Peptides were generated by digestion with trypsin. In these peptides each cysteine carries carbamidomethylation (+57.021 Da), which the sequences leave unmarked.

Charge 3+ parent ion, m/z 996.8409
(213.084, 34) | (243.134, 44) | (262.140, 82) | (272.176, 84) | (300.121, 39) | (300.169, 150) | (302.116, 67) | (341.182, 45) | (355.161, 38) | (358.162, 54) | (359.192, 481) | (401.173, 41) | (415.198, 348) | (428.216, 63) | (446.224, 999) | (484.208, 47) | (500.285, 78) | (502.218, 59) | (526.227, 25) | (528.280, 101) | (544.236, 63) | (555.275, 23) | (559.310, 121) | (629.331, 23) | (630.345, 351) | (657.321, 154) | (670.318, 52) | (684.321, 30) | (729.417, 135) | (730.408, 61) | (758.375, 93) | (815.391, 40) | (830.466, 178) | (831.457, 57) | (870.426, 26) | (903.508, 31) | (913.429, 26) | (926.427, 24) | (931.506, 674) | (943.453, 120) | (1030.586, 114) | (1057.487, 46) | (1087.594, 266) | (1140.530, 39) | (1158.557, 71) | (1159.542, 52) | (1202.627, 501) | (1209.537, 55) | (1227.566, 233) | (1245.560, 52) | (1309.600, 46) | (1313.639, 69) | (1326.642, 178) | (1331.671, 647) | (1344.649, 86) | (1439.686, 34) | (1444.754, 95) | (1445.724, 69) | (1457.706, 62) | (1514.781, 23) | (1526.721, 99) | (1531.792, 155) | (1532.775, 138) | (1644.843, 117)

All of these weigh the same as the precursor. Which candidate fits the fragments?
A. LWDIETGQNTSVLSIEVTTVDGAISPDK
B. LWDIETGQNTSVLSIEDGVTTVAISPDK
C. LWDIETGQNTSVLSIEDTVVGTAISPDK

B (LWDIETGQNTSVLSIEDGVTTVAISPDK). b and y ions with a match: 22 for A, 27 for B and 23 for C.

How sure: confident
Fragment matches:
mz,ion
243.134,int(IE)
262.140,y2
272.176,a2
300.121,int(SPD)
300.169,b2
302.116,int(WD)
341.182,y3-H2O
358.162,int(DIE)
359.192,y3
415.198,b3
428.216,y4-H2O
446.224,y4
500.285,a4
528.280,b4
544.236,int(WDIE)
559.310,y5
629.331,a5
630.345,y6
657.321,b5
729.417,y7
758.375,b6
815.391,b7
830.466,y8
926.427,b8-NH3
931.506,y9
943.453,b8
1030.586,y10
1057.487,b9
1087.594,y11
1140.530,b10-H2O
1158.557,b10
1202.627,y12
1227.566,b11-H2O
1245.560,b11
1313.639,y13-H2O
1326.642,b12-H2O
1331.671,y13
1344.649,b12
1444.754,y14
1457.706,b13
1514.781,y15-NH3
1526.721,b14-H2O
1531.792,y15
1644.843,y16